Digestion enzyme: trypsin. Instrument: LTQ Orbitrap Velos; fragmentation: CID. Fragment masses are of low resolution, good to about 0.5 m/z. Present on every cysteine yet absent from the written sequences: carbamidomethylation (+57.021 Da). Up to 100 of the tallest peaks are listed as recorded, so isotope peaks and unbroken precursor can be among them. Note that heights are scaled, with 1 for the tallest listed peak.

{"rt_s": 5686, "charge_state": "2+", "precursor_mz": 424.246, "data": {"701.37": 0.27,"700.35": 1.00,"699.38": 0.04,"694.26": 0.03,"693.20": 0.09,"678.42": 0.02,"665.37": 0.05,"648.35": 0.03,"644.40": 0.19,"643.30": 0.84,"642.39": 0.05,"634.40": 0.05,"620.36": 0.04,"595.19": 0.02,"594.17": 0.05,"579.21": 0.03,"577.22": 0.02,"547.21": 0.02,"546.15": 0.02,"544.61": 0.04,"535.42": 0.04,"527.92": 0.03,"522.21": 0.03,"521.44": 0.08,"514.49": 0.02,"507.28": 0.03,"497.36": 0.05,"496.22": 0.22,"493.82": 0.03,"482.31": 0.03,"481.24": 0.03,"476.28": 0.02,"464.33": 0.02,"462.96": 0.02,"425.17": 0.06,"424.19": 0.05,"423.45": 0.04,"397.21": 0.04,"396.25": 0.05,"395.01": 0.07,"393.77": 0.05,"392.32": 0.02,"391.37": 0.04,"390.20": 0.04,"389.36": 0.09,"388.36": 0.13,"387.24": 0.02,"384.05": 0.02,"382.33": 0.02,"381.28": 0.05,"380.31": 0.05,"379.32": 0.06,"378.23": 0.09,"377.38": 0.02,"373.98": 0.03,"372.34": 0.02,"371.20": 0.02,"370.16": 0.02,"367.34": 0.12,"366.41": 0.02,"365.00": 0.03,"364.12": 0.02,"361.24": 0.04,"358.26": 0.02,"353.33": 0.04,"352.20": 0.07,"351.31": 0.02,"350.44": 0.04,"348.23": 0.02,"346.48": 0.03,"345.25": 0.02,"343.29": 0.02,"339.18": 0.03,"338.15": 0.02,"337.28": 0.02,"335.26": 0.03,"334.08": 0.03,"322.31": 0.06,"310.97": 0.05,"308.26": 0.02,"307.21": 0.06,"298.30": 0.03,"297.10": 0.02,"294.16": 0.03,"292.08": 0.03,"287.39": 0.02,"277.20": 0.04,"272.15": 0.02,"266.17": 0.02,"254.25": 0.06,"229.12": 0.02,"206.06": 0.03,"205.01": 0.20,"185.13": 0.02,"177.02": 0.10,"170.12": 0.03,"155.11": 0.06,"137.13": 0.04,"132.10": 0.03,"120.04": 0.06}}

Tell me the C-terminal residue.
Lysine, K.

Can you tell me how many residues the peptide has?
Residue count: 7.

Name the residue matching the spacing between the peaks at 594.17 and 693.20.
The gap equals 99.03 and corresponds to valine (V), which has a residue mass of 99.07.

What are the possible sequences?
FGFELVK[+8.0142]
Certainty: 99%

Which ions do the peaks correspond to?
m/z 155.11: y1
m/z 177.02: a2
m/z 205.01: b2
m/z 334.08: b3-H2O
m/z 352.20: b3
m/z 367.34: y3
m/z 481.24: b4
m/z 496.22: y4
m/z 497.36: y4 13C
m/z 594.17: b5
m/z 595.19: b5 13C
m/z 643.30: y5
m/z 644.40: y5 13C
m/z 693.20: b6
m/z 694.26: b6 13C
m/z 700.35: y6
m/z 701.37: y6 13C

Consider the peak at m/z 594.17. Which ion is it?
The identity of the m/z 594.17 peak is b5: the first 5 residues (FGFEL), charge 1+.